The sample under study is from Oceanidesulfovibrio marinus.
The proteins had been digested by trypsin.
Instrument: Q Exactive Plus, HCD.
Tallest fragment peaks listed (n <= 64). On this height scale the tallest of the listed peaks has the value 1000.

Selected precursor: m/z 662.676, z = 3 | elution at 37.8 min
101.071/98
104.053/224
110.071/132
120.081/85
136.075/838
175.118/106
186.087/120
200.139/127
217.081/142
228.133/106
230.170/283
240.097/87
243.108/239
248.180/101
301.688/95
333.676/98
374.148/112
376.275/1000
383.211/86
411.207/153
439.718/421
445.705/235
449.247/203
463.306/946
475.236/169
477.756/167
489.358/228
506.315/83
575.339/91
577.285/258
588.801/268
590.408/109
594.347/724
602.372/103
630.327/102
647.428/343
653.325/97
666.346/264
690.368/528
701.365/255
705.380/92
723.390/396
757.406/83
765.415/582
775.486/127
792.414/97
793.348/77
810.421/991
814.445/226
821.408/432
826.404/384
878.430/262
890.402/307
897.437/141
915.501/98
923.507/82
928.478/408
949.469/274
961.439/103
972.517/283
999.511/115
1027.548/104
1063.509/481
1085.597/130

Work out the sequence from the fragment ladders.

Precursor m/z 662.676, charge 3+, neutral mass 1985.006 Da.

Reading from the C-terminal end, the y series starts at water plus a proton (19.018):
y1 376.275: +357.257 = K(+229.16)
y2 463.306: +87.031 = S
y3 594.347: +131.041 = M
y4 723.390: +129.043 = E
y5 810.421: +87.031 = S
y6 923.507: +113.086 = L/I
Last y ion to whole peptide (MH+): 1062.51 = residues not identified by this step

From the N-terminus, the b series, with one proton (1.007) as its origin:
b 577.285: +576.278 = residues not identified by this step
b 690.368: +113.083 = L/I
b 821.408: +131.040 = M
b 878.430: +57.022 = G
b 949.469: +71.039 = A
b 1063.509: +114.040 = N

These singly charged ions give only part of the sequence: [576.278 Da]LMGANLSEMSK[TMT6plex]. L is written for L/I.

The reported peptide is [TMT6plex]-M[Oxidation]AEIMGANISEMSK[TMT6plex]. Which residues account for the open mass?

[TMT6plex]-M[Oxidation]AE accounts for the 576.278 gap (calc. 576.278).
Whole peptide: calculated 1985.004 Da, measured 1985.006.

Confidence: very high, 99%
Peak labels: y1 376.275 | y5 810.421 | y2 463.306 | y3 594.347 | b4 690.368 | b8 1063.509 | b5 821.408 | y4 723.390 | whole tag 230.170 | b7 949.469 | b6 878.430 | b3 577.285 | GAN internal 243.108 | imm(M) 104.053 | SE internal 217.081 | NI-CO internal 200.139 | AN internal 186.087 | b8-CH4SO 999.511 | MGAN internal 374.148 | NI internal 228.133 | y5-H2O 792.414 | y4-H2O 705.380 | b5-CH4SO 757.406 | y6 923.507
Probable co-eluting peptide: [TMT6plex]-EVGDAITGIQQGTIK[TMT6plex] (3+, m/z 663.39): y2 489.358 | y3 590.408 | b4 630.327 | y4 647.428 | b5 701.365 | y5 775.486 | b6 814.445 | b7 915.501 | b8 972.517 | b9 1085.597